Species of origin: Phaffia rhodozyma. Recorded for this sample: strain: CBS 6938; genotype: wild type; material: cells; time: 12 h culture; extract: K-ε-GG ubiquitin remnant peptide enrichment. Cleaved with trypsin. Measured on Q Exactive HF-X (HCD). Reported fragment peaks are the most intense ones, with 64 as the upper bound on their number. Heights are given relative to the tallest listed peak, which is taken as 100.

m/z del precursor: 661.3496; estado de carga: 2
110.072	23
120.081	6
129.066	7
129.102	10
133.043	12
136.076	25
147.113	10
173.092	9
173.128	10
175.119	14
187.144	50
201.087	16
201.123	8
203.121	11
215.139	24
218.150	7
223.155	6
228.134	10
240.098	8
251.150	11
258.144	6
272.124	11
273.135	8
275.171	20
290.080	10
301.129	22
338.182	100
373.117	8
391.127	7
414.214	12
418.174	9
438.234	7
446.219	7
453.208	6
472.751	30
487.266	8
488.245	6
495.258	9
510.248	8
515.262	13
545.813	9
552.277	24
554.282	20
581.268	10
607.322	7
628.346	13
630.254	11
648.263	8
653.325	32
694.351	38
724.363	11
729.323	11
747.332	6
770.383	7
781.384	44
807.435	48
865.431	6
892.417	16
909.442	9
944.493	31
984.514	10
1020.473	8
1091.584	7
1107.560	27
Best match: TIYHLLQDYR
Reliability: 99%
PTMs: none; Monoisotopic mass: 1320.6826 Da; Precursor error: +1.5 ppm; Explained intensity: 55%; Species: Phaffia rhodozyma; Precursor neutral mass: 1320.685 Da
Interpreted peaks: Imm-H (110.072); Imm-Y (136.076); y1 (175.119); a2 (187.144); b2 (215.139); HL-CO internal (223.155); HL internal (251.150); YH-CO internal (273.135); YH internal (301.129); y2 (338.182); IYH internal (414.214); y3 (453.208); y7++ (472.751); a4 (487.266); b4 (515.262); y8++ (554.282); y4 (581.268); b5 (628.346); y5 (694.351); y6 (807.435); y7 (944.493); b8 (984.514); y8 (1107.560)